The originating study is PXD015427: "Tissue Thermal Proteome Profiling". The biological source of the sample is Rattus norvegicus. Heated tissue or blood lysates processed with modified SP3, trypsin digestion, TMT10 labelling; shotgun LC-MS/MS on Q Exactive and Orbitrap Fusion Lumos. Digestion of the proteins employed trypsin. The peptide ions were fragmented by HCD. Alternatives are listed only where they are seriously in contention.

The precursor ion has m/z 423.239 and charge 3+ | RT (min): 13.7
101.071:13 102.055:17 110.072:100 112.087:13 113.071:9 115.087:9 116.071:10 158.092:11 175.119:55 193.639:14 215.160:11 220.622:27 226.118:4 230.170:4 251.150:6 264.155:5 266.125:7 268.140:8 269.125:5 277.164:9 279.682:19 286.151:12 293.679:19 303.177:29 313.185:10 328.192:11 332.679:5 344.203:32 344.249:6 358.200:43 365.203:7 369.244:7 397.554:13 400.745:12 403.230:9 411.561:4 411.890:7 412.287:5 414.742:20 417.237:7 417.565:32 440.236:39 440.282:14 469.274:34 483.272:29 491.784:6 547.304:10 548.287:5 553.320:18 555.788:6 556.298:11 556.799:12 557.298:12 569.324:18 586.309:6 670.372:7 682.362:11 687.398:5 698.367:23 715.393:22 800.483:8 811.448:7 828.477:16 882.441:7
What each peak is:
101.071	immonium Q
102.055	immonium E
110.072	immonium H
112.087	immonium R-NH3
158.092	y1-NH3+
175.119	y1+
193.639	b1++
220.622	y3++
230.170	cleaved tag
251.150	internal LH
266.125	internal HQ
277.164	y4++
286.151	y2-NH3+
293.679	b3++
303.177	y2+
332.679	y5-H2O++
358.200	b4++
414.742	b5++
417.237	p-H2O+++
417.565	p-NH3+++
440.236	y3+
440.282	b2-NH3+
483.272	b6++
547.304	b7++
553.320	y4+
569.324	b3-NH3+
682.362	y5+
687.398	a4+
698.367	b4-NH3+
715.393	b4+
800.483	a5+
811.448	b5-NH3+
828.477	b5+
882.441	y7+
Rank 1: [+229.1629]-RAEELHQR 99%
Chemical formula: C50[13C]4H91N18[15N]O16; Theoretical neutral mass: 1266.6996 Da; Explained intensity: 69%; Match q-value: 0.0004; From protein: Tubulin-specific chaperone C (Tbcc, M0R7S2); Taxon: Rattus norvegicus; Precursor neutral mass: 1266.695 Da; Order taken from the database: A2-E3